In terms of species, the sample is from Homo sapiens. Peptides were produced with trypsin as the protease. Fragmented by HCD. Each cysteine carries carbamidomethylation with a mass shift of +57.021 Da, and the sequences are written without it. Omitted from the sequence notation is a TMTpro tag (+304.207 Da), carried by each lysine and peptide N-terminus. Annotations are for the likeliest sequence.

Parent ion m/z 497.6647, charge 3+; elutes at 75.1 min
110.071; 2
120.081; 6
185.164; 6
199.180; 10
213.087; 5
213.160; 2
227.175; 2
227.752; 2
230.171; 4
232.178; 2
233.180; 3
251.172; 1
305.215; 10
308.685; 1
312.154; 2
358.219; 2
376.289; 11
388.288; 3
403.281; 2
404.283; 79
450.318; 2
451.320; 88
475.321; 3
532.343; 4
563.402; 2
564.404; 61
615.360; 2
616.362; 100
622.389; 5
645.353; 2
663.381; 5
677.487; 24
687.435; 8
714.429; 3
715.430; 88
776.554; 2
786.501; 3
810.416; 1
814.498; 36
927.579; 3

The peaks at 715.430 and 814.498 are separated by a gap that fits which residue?
The two peaks differ by 99.068; this matches valine (V), residue mass 99.068.

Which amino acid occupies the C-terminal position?
Lysine (K).

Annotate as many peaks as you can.
616.362	b3
451.320	y1
715.430	b4
404.283	b1
564.404	y2
814.498	b5
677.487	y3
376.289	a1
199.180	internal LI-28
305.215	whole tag
687.435	a4
185.164	internal VL-28
213.087	internal PD
786.501	a5
927.579	b6
776.554	y4
213.160	internal VL
312.154	internal PDV
227.175	internal LI

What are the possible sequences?
VPDVVLIK [very strong, 99%]